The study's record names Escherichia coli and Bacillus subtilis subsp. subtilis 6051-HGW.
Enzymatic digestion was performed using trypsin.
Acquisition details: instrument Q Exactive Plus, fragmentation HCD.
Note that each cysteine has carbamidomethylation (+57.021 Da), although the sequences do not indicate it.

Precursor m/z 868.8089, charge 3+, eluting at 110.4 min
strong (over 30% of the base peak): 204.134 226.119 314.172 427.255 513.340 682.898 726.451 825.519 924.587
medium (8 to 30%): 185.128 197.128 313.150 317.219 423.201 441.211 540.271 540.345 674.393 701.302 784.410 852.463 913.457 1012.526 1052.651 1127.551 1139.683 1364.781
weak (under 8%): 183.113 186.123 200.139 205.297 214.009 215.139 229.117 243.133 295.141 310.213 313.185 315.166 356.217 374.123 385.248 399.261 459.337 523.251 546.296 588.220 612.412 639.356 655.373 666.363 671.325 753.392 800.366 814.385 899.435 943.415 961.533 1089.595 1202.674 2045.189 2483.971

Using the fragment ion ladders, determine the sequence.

The precursor ion (m/z 868.8089, charge 3+) has a neutral mass of 2603.405 Da.

In the y series, reading runs from the C-terminus and begins at water plus a proton (19.018):
y2 204.134: +185.116 = possibly G + K (order not shown)
y3 317.219: +113.085 = L/I
y5 513.340: +196.121 = possibly P + V (order not shown)
y6 612.412: +99.072 = V
y7 726.451: +114.039 = N
y8 825.519: +99.068 = V
y9 924.587: +99.068 = V
y10 1052.651: +128.064 = Q
y11 1139.683: +87.032 = S
y13 1364.781: +225.098 = possibly P + Q (order not shown)
Gap from the last y ion to MH+: 1239.63 = an open gap

We read the b series from the N-terminus, starting from a proton (1.007):
b2 185.128: +184.121 = possibly A + L/I (order not shown)
b3 314.172: +129.044 = E
b4 427.255: +113.083 = L/I
b5 540.345: +113.090 = L/I
b6 655.373: +115.028 = D
b7 784.410: +129.037 = E
b8 913.457: +129.047 = E
b9 1012.526: +99.069 = V
b10 1127.551: +115.025 = D

Given the precursor mass, the b ion at 1127.551 and the y ion at 1364.781 break bonds that are 113.09 apart: L/I

From these steps alone: (184.121 Da)ELLDEEVDL(225.098 Da)SQVVNV(196.121 Da)L(185.116 Da). I and L are not distinguished.

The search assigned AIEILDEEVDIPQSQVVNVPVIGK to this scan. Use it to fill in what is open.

184.121: AI, 184.121 by calculation
225.098: PQ, 225.111 by calculation
196.121: PV, 196.121 by calculation
185.116: GK, 185.116 by calculation
Whole peptide: calculated 2603.406 Da, measured 2603.405.

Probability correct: 99%
Fragment assignments: 204.134 -> y2, 317.219 -> y3, 513.340 -> y5, 612.412 -> y6, 726.451 -> y7, 825.519 -> y8, 924.587 -> y9, 1052.651 -> y10, 1139.683 -> y11, 1364.781 -> y13, 682.898 -> y13++, 1089.595 -> y20++, 185.128 -> b2, 314.172 -> b3, 427.255 -> b4, 540.345 -> b5, 655.373 -> b6, 784.410 -> b7, 913.457 -> b8, 1012.526 -> b9, 1127.551 -> b10, 186.123 -> y2-H2O, 399.261 -> y4-NH3, 674.393 -> y13-NH3++, 197.128 -> internal VP, 215.139 -> internal IE-CO, 226.119 -> internal PQ, 229.117 -> internal LD, 243.133 -> internal IE, 295.141 -> internal PQS-H2O, 310.213 -> internal PVI, 313.150 -> internal PQS, 315.166 -> internal SQV, 356.217 -> internal IEI, 374.123 -> internal DEE, 441.211 -> internal PQSQ